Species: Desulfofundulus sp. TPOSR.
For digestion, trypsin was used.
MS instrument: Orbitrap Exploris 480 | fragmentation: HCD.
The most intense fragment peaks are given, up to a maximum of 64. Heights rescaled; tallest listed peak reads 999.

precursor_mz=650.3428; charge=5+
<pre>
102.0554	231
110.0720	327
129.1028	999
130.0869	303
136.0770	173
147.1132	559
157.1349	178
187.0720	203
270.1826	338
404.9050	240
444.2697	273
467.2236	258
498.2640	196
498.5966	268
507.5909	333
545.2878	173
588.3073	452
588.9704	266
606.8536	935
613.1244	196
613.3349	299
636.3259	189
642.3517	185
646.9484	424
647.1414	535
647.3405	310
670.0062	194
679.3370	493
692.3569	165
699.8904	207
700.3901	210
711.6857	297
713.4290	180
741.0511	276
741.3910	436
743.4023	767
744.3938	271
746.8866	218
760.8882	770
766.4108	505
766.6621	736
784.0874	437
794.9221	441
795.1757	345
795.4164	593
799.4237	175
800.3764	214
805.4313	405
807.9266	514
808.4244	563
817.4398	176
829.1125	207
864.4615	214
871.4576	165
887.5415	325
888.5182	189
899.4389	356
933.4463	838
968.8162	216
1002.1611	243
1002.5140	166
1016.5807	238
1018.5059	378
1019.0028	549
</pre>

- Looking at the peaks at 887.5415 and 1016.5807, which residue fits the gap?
  The interval measures 129.0392 and matches glutamate (E), residue mass 129.0426.

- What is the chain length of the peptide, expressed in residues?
  It contains 29 residues.

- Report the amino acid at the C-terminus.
  It is lysine (K).

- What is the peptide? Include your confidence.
  ADAERAWVKLNEHLESGEPVEGTVREVVK
Confidence: 0.99

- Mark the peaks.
  102.0554  imm. E
110.0720  imm. H
129.1028  y1-H2O
130.0869  y1-NH3
147.1132  y1
187.0720  b2
404.9050  y11^3
444.2697  y8^2
467.2236  internal HLES
507.5909  b13^3
545.2878  b14^3
588.3073  b15^3
606.8536  y11^2
636.3259  b17^3
679.3370  b18^3
692.3569  b12^2
699.8904  y13^2
700.3901  y13^2 M+1
711.6857  b19^3
741.0511  y20^3
741.3910  y20^3 M+1
743.4023  y14^2
760.8882  b13^2
800.3764  b7
807.9266  y15^2
808.4244  b14-H2O^2
817.4398  b14^2
864.4615  y16^2
887.5415  y8
899.4389  b8
1016.5807  y9
1018.5059  b18^2
1019.0028  b18^2 M+1